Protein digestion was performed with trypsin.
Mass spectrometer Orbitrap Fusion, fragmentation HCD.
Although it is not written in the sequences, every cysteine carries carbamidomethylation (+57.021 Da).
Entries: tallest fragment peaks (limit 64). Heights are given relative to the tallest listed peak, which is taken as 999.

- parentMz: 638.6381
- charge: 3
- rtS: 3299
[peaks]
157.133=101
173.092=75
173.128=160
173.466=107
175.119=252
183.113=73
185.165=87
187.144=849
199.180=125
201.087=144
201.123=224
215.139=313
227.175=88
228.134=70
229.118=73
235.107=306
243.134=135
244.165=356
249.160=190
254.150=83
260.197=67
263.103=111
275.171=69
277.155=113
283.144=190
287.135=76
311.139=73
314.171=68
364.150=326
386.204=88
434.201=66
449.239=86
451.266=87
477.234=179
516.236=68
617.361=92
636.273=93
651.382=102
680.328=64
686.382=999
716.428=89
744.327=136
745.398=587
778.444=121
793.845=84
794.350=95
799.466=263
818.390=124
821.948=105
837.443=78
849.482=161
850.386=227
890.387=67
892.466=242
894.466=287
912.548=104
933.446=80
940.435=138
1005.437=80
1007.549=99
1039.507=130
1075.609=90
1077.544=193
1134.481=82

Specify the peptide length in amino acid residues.
Residue count: 16.

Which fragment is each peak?
187.144,a2
364.150,y6-17(2+)
215.139,b2
175.119,y1
850.386,y14(2+)
744.327,y6
818.390,y14-64(2+)
794.350,y13(2+) iso1
636.273,y10(2+)
793.845,y13(2+)
1134.481,y9
1005.437,y8
516.236,y4
680.328,y6-64

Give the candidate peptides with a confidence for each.
TLIDSLHEFNPMM(ox)GHR
Estimated probability: 90%
Next best: TLIDSLHEFNPM(ox)MGHR - 10%
Too few site-determining ions to place the modification firmly.

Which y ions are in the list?
y1, y4, y6, y8, y9, y10, y13 and y14.

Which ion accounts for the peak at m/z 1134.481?
m/z 1134.481 represents y9, namely the last 9 residues (EFNPMMGHR), charge 1+.

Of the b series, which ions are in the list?
b2.